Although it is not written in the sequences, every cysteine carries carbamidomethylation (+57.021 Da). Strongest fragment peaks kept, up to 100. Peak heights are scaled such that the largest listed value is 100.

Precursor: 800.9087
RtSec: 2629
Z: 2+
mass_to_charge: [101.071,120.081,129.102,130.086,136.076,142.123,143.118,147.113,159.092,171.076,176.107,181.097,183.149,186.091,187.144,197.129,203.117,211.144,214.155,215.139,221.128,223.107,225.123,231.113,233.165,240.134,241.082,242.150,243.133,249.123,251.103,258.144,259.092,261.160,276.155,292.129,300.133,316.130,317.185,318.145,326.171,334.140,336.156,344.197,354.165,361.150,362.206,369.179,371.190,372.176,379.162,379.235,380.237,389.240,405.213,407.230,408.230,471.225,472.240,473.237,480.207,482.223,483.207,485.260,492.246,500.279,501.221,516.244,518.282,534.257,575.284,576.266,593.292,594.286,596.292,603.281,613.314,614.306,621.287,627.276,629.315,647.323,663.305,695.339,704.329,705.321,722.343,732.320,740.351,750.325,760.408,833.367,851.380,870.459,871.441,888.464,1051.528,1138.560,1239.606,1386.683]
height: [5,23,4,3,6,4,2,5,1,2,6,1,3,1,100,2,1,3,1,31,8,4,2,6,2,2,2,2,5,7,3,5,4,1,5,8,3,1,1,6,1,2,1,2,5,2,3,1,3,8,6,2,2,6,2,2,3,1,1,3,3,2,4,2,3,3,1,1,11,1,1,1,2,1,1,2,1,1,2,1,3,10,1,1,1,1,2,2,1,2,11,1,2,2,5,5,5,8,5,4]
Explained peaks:
* 147.113 = y1 +K
* 276.155 = y2 +E
* 389.240 = y3 +L
* 518.282 = y4 +E
* 647.323 = y5 +E
* 760.408 = y6 +L
* 888.464 = y7 +Q
* 1051.528 = y8 +Y
* 1138.560 = y9 +S
* 1239.606 = y10 +T
* 1386.683 = y11 +F
* 215.139 = b2 +TI
* 362.206 = b3 +F
* 129.102 = y1-18
* 130.086 = y1-17
* 258.144 = y2-18
* 629.315 = y5-18
* 870.459 = y7-18
* 871.441 = y7-17
* 197.129 = b2-18
* 344.197 = b3-18
* 695.339 = b6-18
* 187.144 = a2
* 214.155 = QL-28 internal
* 221.128 = FT-28 internal
* 223.107 = SY-28 internal
* 225.123 = LE-18 internal
* 231.113 = FT-18 internal
* 233.165 = IF-28 internal
* 241.082 = EE-18 internal
* 242.150 = QL internal
* 243.133 = LE internal
* 249.123 = FT internal
* 251.103 = SY internal
* 259.092 = EE internal
* 261.160 = IF internal
* 292.129 = YQ internal
* 318.145 = FTS-18 internal
* 336.156 = FTS internal
* 354.165 = LEE-18 internal
* 361.150 = SYQ-18 internal
* 371.190 = QLE internal
* 372.176 = LEE internal
* 379.162 = SYQ internal
* 405.213 = YQL internal
* 480.207 = TSYQ internal
* 485.260 = LEEL internal
* 492.246 = SYQL internal
* 501.221 = EELE internal
* 534.257 = YQLE internal
* 101.071 = Imm-Q
* 120.081 = Imm-F
* 136.076 = Imm-Y
Possible identities:
#1 TIFTSYQLEELEK	near certain
Monoisotopic mass: 1599.8032 Da | Intensity explained: 80%

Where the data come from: Experimental condition: run type: standard. The technique used to fragment the peptides was HCD. The peptides are synthetic standards.